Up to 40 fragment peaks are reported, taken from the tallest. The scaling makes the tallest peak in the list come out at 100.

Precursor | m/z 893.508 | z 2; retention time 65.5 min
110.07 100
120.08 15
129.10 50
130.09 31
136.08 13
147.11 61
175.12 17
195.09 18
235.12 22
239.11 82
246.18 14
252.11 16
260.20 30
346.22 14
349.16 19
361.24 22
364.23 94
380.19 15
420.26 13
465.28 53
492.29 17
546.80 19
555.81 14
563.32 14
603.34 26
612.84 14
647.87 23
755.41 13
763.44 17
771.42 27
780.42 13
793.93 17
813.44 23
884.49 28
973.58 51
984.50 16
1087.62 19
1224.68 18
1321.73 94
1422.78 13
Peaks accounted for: 110.07 = immonium H, 129.10 = y1-H2O, 130.09 = y1-NH3, 147.11 = y1, 235.12 = int(PH), 239.11 = int(HT), 252.11 = int(HN), 260.20 = y2, 346.22 = b3-H2O, 349.16 = int(PHN), 361.24 = y3, 364.23 = b3, 465.28 = b4, 492.29 = y4, 546.80 = b10-H2O++, 555.81 = b10++, 563.32 = y5, 603.34 = b11-H2O++, 612.84 = y11++, 647.87 = b12++, 763.44 = y7, 771.42 = y14-H2O++, 780.42 = y14++, 813.44 = b7, 884.49 = precursor-H2O++, 973.58 = y9, 1087.62 = y10, 1224.68 = y11, 1321.73 = y12, 1422.78 = y13
Ranked matches:
1. LLHTPHNPISLAMTLK, probability 0.99
Bond coverage: 13 of 15; Stretches of unproven order: P8-I9

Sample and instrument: Organism of origin: Homo sapiens. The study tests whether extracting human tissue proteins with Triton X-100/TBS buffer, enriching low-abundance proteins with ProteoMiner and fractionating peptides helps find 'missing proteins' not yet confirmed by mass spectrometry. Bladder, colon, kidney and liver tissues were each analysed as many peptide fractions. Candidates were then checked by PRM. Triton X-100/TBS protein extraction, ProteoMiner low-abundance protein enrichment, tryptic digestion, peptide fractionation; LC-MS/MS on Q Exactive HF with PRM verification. Experimental condition: material: liver tissue; method: LC-MS/MS, Q Exactive HF. The proteins underwent trypsin digestion. The experiment used HCD for fragmentation.